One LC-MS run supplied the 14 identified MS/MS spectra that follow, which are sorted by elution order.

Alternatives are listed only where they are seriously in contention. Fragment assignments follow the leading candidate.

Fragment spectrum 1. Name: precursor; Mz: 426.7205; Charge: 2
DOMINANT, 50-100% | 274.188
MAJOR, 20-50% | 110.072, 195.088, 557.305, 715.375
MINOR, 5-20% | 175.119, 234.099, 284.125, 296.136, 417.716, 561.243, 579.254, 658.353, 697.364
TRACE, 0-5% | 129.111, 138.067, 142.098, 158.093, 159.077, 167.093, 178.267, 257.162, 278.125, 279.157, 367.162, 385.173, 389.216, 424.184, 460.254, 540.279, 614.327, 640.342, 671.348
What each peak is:
110.072: imm H
158.093: y1-NH3
159.077: int GT
167.093: a2
175.119: y1
195.088: b2
257.162: y2-NH3
274.188: y2
278.125: b3-H2O
279.157: y5++
284.125: int PAD
296.136: b3
385.173: int TPAD
389.216: y3
417.716: p-H2O++
460.254: y4
540.279: y5-NH3
557.305: y5
561.243: b6-H2O
579.254: b6
640.342: y6-H2O
658.353: y6
697.364: y7-H2O
715.375: y7
Ranking:
- HGTPADVR: almost certain
Share of listed intensity explained: 94% | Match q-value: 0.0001 | Residues whose order the peaks leave open: none

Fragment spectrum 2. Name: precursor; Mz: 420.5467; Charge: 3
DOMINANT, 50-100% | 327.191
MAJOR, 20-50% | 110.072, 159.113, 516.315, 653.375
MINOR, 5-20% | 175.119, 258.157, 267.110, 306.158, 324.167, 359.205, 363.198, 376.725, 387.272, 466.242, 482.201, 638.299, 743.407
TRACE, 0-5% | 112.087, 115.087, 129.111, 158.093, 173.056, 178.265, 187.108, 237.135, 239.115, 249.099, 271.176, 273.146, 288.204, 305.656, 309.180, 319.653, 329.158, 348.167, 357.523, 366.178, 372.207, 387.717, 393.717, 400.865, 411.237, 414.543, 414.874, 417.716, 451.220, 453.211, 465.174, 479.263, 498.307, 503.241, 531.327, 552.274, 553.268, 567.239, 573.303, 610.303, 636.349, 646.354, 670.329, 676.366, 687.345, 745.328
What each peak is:
112.087: imm R-NH3
158.093: y1-NH3
173.056: b2
175.119: y1
258.157: y4++
329.158: b3
359.205: y3
363.198: y9+++
414.543: p-H2O+++
414.874: p-NH3+++
417.716: y7++
451.220: b8++
466.242: y8++
670.329: y6-NH3
745.328: b7
Ranking:
- GDRPFGDRPSR: highly likely
Share of listed intensity explained: 13% | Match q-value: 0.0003 | Residues whose order the peaks leave open: G1-D2, F5-D7, P9-S10
Likely interfering peptide: SVHEVIR, charge 2, m/z 420.24; its peaks: b2 187.108, y2 288.204, b3 324.167, y3 387.272, b4 453.211, y4 516.315, y5 653.375

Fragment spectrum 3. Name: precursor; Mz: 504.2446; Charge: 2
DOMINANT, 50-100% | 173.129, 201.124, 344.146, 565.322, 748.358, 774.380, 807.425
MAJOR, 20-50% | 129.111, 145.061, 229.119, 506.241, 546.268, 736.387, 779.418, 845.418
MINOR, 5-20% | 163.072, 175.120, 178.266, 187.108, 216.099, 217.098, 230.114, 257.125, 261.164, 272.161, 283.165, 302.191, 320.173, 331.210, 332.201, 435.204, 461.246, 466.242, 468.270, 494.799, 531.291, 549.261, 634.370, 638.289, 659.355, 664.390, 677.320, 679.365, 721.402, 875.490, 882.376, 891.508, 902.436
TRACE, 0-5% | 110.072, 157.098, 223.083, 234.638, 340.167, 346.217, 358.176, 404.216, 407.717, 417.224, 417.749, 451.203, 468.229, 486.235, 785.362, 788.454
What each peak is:
145.061: y2-H2O
163.072: y2
216.099: y3-H2O
320.173: b2
417.224: b3
546.268: b4
659.355: b5
774.380: b6
845.418: b7
902.436: b8
Ranking:
- RYPELDAGS: almost certain
Share of listed intensity explained: 17% | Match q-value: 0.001 | Residues whose order the peaks leave open: R1-Y2

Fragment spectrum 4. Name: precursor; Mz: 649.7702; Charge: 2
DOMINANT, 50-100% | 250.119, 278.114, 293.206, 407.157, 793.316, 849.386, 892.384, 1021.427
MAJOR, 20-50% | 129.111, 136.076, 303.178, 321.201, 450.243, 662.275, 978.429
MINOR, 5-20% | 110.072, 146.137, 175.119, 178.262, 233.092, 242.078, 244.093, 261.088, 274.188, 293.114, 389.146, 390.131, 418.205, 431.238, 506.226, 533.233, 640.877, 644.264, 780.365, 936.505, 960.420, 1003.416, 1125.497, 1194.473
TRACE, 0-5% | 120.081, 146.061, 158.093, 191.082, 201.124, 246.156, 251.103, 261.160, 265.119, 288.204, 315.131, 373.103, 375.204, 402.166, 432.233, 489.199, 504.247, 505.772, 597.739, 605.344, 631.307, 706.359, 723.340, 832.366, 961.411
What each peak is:
136.076: imm Y
158.093: y1-NH3
175.119: y1
244.093: int DAG
250.119: a2
261.088: b2-NH3
265.119: int YE-CO
278.114: b2
293.114: int YE
303.178: y3
389.146: b3-H2O
390.131: b3-NH3
407.157: b3
418.205: y4
489.199: b4-NH3
506.226: b4
533.233: y5
644.264: y6-H2O
662.275: y6
793.316: y7
892.384: y8
1003.416: y9-H2O
1021.427: y9
Ranking:
- NYEVMEDDAGR: almost certain
Share of listed intensity explained: 58% | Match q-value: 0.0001 | Residues whose order the peaks leave open: N1-Y2, A9-G10

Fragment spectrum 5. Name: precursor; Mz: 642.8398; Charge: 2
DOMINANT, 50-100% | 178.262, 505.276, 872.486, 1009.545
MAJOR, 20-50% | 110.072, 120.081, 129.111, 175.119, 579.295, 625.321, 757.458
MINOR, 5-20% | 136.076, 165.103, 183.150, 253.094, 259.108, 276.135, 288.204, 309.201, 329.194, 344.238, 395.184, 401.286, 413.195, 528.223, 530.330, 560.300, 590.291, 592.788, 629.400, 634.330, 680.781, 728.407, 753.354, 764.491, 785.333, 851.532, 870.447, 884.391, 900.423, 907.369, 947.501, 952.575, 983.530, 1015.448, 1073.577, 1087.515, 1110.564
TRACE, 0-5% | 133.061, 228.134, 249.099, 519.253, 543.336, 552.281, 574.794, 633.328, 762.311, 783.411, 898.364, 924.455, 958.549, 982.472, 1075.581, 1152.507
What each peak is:
110.072: imm H
120.081: imm F
175.119: y1
228.134: int QV
253.094: int HD
259.108: b2-NH3
276.135: b2
288.204: y2
395.184: b3-H2O
401.286: y3
413.195: b3
505.276: y8++
528.223: b4
530.330: y4
560.300: y9-H2O++
629.400: y5
634.330: p-NH3++
757.458: y6
872.486: y7
884.391: b7
1009.545: y8
1110.564: b9
Ranking:
- FQHDQVEILR: almost certain
Share of listed intensity explained: 55% | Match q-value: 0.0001 | Residues whose order the peaks leave open: F1-Q2

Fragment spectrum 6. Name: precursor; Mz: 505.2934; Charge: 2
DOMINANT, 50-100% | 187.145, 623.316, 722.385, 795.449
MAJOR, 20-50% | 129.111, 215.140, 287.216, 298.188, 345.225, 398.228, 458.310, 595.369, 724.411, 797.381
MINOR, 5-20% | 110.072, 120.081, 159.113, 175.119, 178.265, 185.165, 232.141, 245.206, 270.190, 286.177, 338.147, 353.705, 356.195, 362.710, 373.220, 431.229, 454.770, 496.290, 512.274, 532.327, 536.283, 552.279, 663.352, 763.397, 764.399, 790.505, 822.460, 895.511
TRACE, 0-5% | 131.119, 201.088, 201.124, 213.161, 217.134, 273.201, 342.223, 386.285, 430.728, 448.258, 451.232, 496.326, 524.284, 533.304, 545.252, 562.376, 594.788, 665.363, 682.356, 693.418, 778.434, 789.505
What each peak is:
110.072: imm H
175.119: y1
187.145: a2
201.088: int AE
215.140: b2
232.141: y2
286.177: b3
298.188: y5++
338.147: int AEH
345.225: y3
353.705: y6-H2O++
362.710: y6++
398.228: y7++
451.232: int LAEH
454.770: y8++
458.310: y4
496.290: p-H2O++
524.284: a5
552.279: b5
595.369: y5
665.363: b6
724.411: y6
795.449: y7
Ranking:
- TLAEHILGR: almost certain
Share of listed intensity explained: 52% | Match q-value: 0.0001 | Residues whose order the peaks leave open: none

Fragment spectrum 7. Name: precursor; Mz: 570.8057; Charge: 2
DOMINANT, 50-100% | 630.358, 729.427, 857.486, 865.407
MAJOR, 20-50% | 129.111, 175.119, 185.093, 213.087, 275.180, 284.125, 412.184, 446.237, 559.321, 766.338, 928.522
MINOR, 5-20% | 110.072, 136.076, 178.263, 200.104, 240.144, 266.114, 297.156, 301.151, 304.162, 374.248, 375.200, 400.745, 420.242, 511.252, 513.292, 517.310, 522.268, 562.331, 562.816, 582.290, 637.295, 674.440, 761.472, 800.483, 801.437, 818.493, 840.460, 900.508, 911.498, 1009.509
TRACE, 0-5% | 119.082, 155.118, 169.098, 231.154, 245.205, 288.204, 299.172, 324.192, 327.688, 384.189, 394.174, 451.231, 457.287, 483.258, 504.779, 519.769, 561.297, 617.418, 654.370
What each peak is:
169.098: int PA
175.119: y1
185.093: a2
200.104: int AQ
213.087: b2
266.114: b3-H2O
284.125: b3
297.156: int PAQ
299.172: int AQV
304.162: y2
375.200: y3
384.189: a4
394.174: b4-H2O
412.184: b4
420.242: y8-H2O++
446.237: y4
483.258: a5
504.779: y10-NH3++
511.252: b5
513.292: y10++
559.321: y5
582.290: b6
630.358: y6
729.427: y7
840.460: y8-NH3
857.486: y8
911.498: y9-NH3
928.522: y9
Ranking:
- DPAQVAIAAER: almost certain
Share of listed intensity explained: 57% | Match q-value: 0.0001 | Residues whose order the peaks leave open: none

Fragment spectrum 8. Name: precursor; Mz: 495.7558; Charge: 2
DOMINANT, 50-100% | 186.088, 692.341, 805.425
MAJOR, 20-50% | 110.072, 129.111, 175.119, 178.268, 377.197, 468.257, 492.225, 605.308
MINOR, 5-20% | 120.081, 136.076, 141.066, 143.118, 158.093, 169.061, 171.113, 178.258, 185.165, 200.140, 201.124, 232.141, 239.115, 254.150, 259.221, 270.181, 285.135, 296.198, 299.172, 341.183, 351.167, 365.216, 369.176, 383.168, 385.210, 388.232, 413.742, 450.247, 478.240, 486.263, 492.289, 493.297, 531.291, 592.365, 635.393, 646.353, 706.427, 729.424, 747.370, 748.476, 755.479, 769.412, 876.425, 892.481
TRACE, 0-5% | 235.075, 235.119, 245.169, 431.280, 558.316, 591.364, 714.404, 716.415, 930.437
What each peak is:
158.093: a2
169.061: b2-NH3
175.119: y1
186.088: b2
201.124: int LS
299.172: b3
369.176: b4-NH3
377.197: y3
492.225: y4
605.308: y5
692.341: y6
805.425: y7
Ranking:
- ANLSLDAMR: almost certain
Share of listed intensity explained: 47% | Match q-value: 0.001 | Residues whose order the peaks leave open: A1-N2, A7-M8

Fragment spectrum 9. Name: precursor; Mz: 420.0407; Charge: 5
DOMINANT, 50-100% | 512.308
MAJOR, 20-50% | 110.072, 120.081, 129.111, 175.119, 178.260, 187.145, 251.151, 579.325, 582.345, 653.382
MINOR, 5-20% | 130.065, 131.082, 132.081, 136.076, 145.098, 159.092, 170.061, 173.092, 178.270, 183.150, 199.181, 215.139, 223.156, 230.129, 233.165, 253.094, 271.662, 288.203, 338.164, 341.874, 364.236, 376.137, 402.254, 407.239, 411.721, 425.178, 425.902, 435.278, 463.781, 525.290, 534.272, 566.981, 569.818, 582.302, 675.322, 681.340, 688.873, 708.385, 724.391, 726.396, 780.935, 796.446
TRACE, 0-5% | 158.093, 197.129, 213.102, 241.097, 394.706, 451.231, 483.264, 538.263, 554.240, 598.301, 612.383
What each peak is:
110.072: imm H
145.098: a2
158.093: y1-NH3
173.092: b2
175.119: y1
271.662: y4++
341.874: y9+++
364.236: int LLH
407.239: y7++
425.178: int ATHD
425.902: y11+++
463.781: y8++
483.264: y13+++
512.308: y9++
525.290: y4-NH3
569.818: y10++
688.873: y12++
724.391: y13++
780.935: y14++
796.446: y7-NH3
Ranking:
- ATLLHLATHDPLTGLPNRR: almost certain
Share of listed intensity explained: 38% | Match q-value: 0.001 | Residues whose order the peaks leave open: A1-T2, L3-H5, T13-L15, P16-R18

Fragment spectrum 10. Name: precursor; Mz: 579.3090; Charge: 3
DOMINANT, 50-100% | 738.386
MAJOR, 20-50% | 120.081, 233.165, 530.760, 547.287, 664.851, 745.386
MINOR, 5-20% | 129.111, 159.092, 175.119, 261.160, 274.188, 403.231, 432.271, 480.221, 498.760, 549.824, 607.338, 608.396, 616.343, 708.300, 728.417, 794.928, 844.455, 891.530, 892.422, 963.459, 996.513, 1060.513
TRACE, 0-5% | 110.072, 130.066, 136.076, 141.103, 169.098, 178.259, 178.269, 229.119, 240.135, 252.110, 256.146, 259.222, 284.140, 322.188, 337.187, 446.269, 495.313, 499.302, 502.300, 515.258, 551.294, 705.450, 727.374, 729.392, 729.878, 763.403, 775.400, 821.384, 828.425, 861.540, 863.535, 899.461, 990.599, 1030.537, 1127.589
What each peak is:
120.081: imm F
175.119: y1
233.165: a2
261.160: b2
274.188: y2
499.302: y10++
549.824: y11++
607.338: y12++
664.851: y13++
729.878: y14-NH3++
738.386: y14++
794.928: y15++
Ranking:
- FLFDDTLRPGAASAVR: almost certain
Share of listed intensity explained: 44% | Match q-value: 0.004 | Residues whose order the peaks leave open: L7-A14

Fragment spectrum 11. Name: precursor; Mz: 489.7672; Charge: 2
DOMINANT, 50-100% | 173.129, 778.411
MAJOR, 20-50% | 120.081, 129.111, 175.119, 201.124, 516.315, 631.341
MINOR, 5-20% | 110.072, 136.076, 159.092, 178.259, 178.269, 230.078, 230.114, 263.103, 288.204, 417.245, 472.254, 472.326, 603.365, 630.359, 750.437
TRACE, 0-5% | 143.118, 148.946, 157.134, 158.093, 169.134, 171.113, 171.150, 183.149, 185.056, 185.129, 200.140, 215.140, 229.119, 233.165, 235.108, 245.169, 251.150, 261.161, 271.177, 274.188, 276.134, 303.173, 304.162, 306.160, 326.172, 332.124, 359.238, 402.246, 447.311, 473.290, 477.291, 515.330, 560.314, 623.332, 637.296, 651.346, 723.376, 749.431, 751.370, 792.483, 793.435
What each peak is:
120.081: imm F
158.093: y1-NH3
173.129: a2
175.119: y1
201.124: b2
229.119: int VE
233.165: int IF-CO
235.108: int FD-CO
261.161: int IF
263.103: int FD
271.177: y2-NH3
288.204: y2
417.245: y3
516.315: y4
631.341: y5
778.411: y6
Ranking:
- SIFDVEIR: almost certain
Share of listed intensity explained: 62% | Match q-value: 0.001 | Residues whose order the peaks leave open: S1-I2

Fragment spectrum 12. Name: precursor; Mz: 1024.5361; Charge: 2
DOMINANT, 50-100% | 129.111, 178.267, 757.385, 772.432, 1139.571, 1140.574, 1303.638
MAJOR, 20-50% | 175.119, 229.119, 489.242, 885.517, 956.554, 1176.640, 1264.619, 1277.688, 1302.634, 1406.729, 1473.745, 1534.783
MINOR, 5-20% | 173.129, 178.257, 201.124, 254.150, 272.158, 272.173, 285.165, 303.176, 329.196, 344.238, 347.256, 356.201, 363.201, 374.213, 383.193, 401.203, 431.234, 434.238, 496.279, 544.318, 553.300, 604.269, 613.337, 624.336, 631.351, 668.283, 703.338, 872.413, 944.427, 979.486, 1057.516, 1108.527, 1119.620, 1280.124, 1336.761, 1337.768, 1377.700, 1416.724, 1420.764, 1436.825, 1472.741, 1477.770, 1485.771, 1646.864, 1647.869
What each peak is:
175.119: y1
254.150: b3-H2O
272.158: b3
363.201: y3
383.193: b4-H2O
401.203: b4
434.238: y4
496.279: b5-H2O
553.300: b6-H2O
624.336: b7-H2O
772.432: y7
885.517: y8
956.554: y9
1119.620: y10
1176.640: y11
1277.688: y12
1406.729: y13
1477.770: y14
1534.783: y15
1647.869: y16
Ranking:
- ATVELGAETGYALPQLATSR: almost certain
Share of listed intensity explained: 33% | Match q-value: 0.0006 | Residues whose order the peaks leave open: A1-V3, P14-L16, T18-S19

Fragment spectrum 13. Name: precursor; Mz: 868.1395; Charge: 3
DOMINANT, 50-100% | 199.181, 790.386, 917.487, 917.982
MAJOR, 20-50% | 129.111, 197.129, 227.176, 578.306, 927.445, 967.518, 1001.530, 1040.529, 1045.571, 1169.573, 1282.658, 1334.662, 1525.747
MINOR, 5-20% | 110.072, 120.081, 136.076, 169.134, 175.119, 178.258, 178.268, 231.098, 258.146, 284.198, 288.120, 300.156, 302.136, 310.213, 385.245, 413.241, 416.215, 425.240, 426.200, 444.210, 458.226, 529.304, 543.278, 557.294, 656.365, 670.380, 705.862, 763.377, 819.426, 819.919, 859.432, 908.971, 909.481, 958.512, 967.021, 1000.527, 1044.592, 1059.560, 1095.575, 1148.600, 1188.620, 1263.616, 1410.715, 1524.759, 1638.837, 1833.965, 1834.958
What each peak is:
110.072: imm H
120.081: imm F
169.134: int VP-CO
175.119: y1
197.129: int VP
199.181: a2
227.176: b2
231.098: int ET
258.146: int TGV
284.198: b3
288.120: int GET
300.156: int IGE
310.213: int PVI
385.245: a4
413.241: b4
578.306: y4
670.380: b7
705.862: y11++
790.386: y6
819.426: y13++
908.971: y15-NH3++
909.481: y15-NH3++ iso1
917.487: y15++
917.982: y15++ iso1
927.445: y7
958.512: y16-NH3++
967.021: y16++
967.518: y16++ iso1
1040.529: y8
1169.573: y9
1188.620: y21++
1282.658: y10
1410.715: y11
1524.759: y12
1833.965: y15
1834.958: y15 iso1
Ranking:
- IIGETGVVPVINQIELHPDFQQR: almost certain
Share of listed intensity explained: 67% | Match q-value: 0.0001 | Residues whose order the peaks leave open: T5-V7, P9-V10, P18-D19, F20-Q22

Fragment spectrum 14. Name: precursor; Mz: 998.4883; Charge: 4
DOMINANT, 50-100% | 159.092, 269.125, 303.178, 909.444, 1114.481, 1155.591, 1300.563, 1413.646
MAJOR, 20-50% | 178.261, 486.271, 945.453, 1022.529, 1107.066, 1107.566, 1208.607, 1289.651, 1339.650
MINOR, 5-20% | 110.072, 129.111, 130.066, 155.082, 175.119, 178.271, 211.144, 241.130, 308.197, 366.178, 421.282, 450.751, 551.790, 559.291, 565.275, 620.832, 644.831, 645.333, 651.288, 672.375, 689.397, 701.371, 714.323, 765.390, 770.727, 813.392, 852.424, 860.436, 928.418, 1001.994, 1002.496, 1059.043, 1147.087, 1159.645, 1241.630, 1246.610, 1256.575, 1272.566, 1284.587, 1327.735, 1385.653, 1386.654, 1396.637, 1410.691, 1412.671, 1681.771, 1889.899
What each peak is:
110.072: imm H
155.082: int PG
159.092: imm W
175.119: y1
211.144: int LP
269.125: int PGN
303.178: y3
308.197: int PPL
366.178: int PGNP
421.282: int PPLI
565.275: y5
714.323: b6
765.390: y7
770.727: y22+++
813.392: b7
852.424: y8
909.444: y9
928.418: b8
945.453: y18++
1001.994: y19++
1002.496: y19++ iso1
1022.529: y10
1107.066: y21++
1107.566: y21++ iso1
1114.481: b10
1147.087: y22-NH3++
1155.591: y22++
1208.607: y11
1272.566: a11
1289.651: y25++
1300.563: b11
1339.650: y12
1385.653: a12
1386.654: a12 iso1
1410.691: y13
1413.646: b12
1681.771: b15
1889.899: y18
Ranking:
- STTWTHVDGEWLPGNPPLIGPTSHAMWLGSTVFDGAR: almost certain
Share of listed intensity explained: 77% | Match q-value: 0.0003 | Residues whose order the peaks leave open: S1-H6, G9-E10, P13-N15, P17-L18, G20-H24, T31-V32, F33-D34, G35-A36

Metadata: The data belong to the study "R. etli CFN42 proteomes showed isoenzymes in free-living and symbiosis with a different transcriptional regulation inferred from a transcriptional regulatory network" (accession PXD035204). Source species: Rhizobium etli CFN 42. Recorded for this sample: strain: CFN42; material: free-living cells; setting: free-living culture; time: 6 h growth; medium: minimal medium with ammonium chloride and succinate. Digestion: trypsin. Run on LTQ, fragmented with HCD.